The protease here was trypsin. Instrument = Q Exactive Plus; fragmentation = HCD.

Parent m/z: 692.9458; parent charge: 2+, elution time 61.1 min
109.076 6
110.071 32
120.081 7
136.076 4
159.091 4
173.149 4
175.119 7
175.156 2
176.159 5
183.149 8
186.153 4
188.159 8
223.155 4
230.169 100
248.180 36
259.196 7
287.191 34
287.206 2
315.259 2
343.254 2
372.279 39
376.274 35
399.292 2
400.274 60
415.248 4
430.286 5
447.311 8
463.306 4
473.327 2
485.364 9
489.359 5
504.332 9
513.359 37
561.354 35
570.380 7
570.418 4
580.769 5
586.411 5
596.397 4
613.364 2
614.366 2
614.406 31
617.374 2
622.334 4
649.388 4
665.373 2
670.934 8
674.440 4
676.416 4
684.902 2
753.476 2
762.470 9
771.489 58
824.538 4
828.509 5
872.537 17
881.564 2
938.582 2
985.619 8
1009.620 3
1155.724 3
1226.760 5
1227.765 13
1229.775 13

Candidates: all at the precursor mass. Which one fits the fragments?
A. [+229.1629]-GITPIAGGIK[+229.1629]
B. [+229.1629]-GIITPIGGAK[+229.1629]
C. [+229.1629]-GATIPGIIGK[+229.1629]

B, which is [+229.1629]-GIITPIGGAK[+229.1629]. Matched b and y ions by option: 7 for A, 16 for B and 3 for C.

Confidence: 0.99
What each peak is: 230.17 [whole tag]; 259.20 [a1]; 287.19 [b1]; 372.28 [a2]; 376.27 [y1]; 400.27 [b2]; 430.29 [y2-NH3]; 447.31 [y2]; 485.36 [a3]; 504.33 [y3]; 513.36 [b3]; 561.35 [y4]; 586.41 [a4]; 596.40 [b4-H2O]; 614.41 [b4]; 674.44 [y5]; 771.49 [y6]; 824.54 [b6]; 872.54 [y7]; 881.56 [b7]; 938.58 [b8]; 985.62 [y8]; 1009.62 [b9]